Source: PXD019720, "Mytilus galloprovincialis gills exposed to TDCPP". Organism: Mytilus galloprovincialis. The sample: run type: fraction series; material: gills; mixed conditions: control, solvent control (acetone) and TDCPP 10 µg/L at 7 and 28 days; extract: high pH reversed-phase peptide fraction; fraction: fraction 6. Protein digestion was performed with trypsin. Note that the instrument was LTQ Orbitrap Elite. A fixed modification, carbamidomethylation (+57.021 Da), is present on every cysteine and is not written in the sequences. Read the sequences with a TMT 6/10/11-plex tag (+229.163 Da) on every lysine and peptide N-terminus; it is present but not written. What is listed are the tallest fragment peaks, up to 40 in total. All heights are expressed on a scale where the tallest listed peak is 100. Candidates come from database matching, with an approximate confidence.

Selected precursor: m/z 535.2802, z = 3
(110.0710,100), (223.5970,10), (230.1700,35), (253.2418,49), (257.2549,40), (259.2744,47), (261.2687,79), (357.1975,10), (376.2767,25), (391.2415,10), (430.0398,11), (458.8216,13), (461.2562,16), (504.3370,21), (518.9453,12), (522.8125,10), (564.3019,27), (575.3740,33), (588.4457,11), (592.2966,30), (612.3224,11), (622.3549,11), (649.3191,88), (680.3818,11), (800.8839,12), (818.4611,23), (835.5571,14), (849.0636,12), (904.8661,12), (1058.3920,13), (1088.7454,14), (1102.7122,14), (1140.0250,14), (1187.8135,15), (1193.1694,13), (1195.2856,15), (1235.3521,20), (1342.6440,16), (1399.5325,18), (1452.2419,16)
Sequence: SSGMGHDQAQK
Confidence: very strong
PTMs: only the fixed ones
Elemental formula: C60[13C]8H112N18[15N]2O22S
Precursor error: -0.1 ppm
Share of listed intensity explained: 42%
Bond coverage: 7 of 10
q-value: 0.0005
Annotated peaks:
(110.0710,100) "Imm-H", (223.5970,10) "unassigned", (230.1700,35) "intact tag", (253.2418,49) "unassigned", (257.2549,40) "unassigned", (259.2744,47) "unassigned", (261.2687,79) "unassigned", (357.1975,10) "unassigned", (376.2767,25) "y1", (391.2415,10) "unassigned", (430.0398,11) "unassigned", (458.8216,13) "unassigned", (461.2562,16) "b3", (504.3370,21) "y2", (518.9453,12) "unassigned", (522.8125,10) "unassigned", (564.3019,27) "a4", (575.3740,33) "y3", (588.4457,11) "unassigned", (592.2966,30) "b4", (612.3224,11) "unassigned", (622.3549,11) "unassigned", (649.3191,88) "b5", (680.3818,11) "unassigned", (800.8839,12) "unassigned", (818.4611,23) "y5", (835.5571,14) "unassigned", (849.0636,12) "unassigned", (904.8661,12) "unassigned", (1058.3920,13) "unassigned", (1088.7454,14) "unassigned", (1102.7122,14) "unassigned", (1140.0250,14) "unassigned", (1187.8135,15) "unassigned", (1193.1694,13) "unassigned", (1195.2856,15) "unassigned", (1235.3521,20) "unassigned", (1342.6440,16) "unassigned", (1399.5325,18) "unassigned", (1452.2419,16) "unassigned"